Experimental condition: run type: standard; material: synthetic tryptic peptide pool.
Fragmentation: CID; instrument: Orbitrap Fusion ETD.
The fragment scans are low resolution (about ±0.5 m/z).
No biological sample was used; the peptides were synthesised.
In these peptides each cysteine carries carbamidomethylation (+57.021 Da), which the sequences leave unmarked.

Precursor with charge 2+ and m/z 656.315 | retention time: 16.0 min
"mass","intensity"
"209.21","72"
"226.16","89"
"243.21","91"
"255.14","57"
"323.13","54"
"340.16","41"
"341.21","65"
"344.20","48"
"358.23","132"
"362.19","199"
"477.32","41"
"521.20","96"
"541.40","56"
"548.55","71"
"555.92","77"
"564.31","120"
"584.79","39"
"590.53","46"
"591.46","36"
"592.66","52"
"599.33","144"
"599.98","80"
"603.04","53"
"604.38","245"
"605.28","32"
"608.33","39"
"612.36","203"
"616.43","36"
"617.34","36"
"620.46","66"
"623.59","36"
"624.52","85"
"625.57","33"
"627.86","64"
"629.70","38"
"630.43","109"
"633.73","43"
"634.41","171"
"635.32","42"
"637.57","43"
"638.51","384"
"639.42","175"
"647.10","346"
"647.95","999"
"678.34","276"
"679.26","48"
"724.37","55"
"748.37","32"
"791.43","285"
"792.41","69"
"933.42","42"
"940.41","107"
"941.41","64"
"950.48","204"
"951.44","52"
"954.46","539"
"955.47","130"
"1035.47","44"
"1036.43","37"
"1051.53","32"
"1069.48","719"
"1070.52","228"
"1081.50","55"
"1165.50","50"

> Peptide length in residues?
12 amino acid residues.

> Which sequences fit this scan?
NKDYLNSDGSAK [0.99]

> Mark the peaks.
y4 = 362.19, y5 = 477.32, y6 = 564.31, y7 = 678.34, y8 = 791.43, y9 = 954.46, y10 = 1069.48, y11++ = 599.33, b2 = 243.21, b3 = 358.23, b4 = 521.20, b5 = 634.41, b6 = 748.37, b8 = 950.48, b11 = 1165.50, y4-H2O = 344.20, y10-H2O = 1051.53, b2-NH3 = 226.16, b3-H2O = 340.16, b3-NH3 = 341.21, b5-H2O = 616.43, b5-NH3 = 617.34, b8-NH3 = 933.42, precursor-H2O++ = 647.10, b5 13C = 635.32, y7 13C = 679.26, y8 13C = 792.41, b8 13C = 951.44, y9 13C = 955.47, y10 13C = 1070.52